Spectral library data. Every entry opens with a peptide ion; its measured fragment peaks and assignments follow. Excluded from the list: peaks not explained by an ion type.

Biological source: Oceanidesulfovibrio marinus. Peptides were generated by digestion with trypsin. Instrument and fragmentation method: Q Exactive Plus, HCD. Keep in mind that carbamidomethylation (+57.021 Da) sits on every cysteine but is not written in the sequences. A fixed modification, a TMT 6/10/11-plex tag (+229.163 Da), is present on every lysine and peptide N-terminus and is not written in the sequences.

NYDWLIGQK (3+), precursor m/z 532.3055
136.076 | 5 "imm. Y"
159.091 | 24 "imm. W"
171.113 | 3 "int. IG"
186.087 | 3 "int. GQ"
230.170 | 15 "whole tag"
244.156 | 6 "y2-17(2+)"
252.671 | 4 "y2(2+)"
272.667 | 3 "y3-17(2+)"
337.723 | 2 "y4(2+)"
344.212 | 5 "b1"
376.275 | 40 "y1"
486.323 | 2 "y2-18"
487.307 | 5 "y6(2+)"
504.334 | 20 "y2"
507.275 | 6 "b2"
544.329 | 7 "y3-17"
561.355 | 100 "y3"
622.303 | 61 "b3"
674.439 | 26 "y4"
780.387 | 6 "a4"
808.382 | 58 "b4"
893.474 | 5 "a5"
921.466 | 34 "b5"
How sure: 99%

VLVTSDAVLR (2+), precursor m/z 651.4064
158.092 | 10 "y1-17"
175.119 | 85 "y1"
230.170 | 79 "whole tag"
271.176 | 24 "y2-17"
288.203 | 6 "y2"
301.244 | 36 "a1"
329.238 | 72 "b1"
442.323 | 36 "b2"
458.308 | 100 "y4"
541.391 | 27 "b3"
642.397 | 8 "prec-18(2+)"
642.442 | 6 "b4"
660.366 | 5 "y6"
761.415 | 17 "y7"
844.498 | 49 "b6"
860.484 | 20 "y8"
915.536 | 25 "b7"
973.568 | 45 "y9"
1014.604 | 21 "b8"
1127.683 | 8 "b9"
How sure: 99%

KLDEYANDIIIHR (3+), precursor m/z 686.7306
110.071 | 28 "imm. H"
136.075 | 46 "imm. Y"
175.119 | 88 "y1"
230.170 | 47 "whole tag"
408.272 | 100 "b3(2+)"
472.794 | 24 "b4(2+)"
538.345 | 12 "y4"
554.326 | 20 "b5(2+)"
589.844 | 20 "b6(2+)"
651.430 | 27 "y5"
680.723 | 16 "prec-18(3+)"
681.057 | 33 "prec-17(3+)"
704.379 | 69 "b8(2+)"
760.921 | 23 "b9(2+)"
817.462 | 15 "b10(2+)"
951.531 | 37 "y8"
1243.642 | 16 "y10"
How sure: 99%